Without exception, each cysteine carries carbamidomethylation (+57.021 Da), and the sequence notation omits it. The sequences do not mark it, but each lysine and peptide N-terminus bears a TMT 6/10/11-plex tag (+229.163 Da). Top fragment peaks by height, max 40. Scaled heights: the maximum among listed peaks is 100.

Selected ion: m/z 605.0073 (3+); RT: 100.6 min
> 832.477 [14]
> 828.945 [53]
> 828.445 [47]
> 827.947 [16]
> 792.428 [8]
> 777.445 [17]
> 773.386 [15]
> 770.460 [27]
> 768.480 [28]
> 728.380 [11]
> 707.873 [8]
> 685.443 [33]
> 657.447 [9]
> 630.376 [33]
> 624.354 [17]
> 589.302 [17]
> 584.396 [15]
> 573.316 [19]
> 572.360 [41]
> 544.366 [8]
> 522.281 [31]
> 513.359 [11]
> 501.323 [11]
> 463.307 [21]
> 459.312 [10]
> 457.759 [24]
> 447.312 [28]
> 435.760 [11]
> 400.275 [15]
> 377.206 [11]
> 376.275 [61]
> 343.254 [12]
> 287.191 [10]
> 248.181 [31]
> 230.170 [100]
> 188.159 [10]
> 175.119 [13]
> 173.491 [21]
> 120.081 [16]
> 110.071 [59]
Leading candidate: GILAADESTGSIAK and a sodium ion in place of a proton (+21.982 Da), position not fixed by the fragments [0.90]
Peak assignments:
y1	376.275
y2	447.312
y8++	522.281
b1	287.191
b2	400.275
b3	513.359
b4	584.396
b6	770.460
cleaved tag	230.170

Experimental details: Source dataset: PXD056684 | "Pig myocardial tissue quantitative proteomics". Species sampled: Sus scrofa domesticus. Experimental condition: strain: Large White; material: myocardial tissue. Proteolysis: trypsin. The measurements used Orbitrap Fusion as the mass spectrometer and HCD for fragmentation.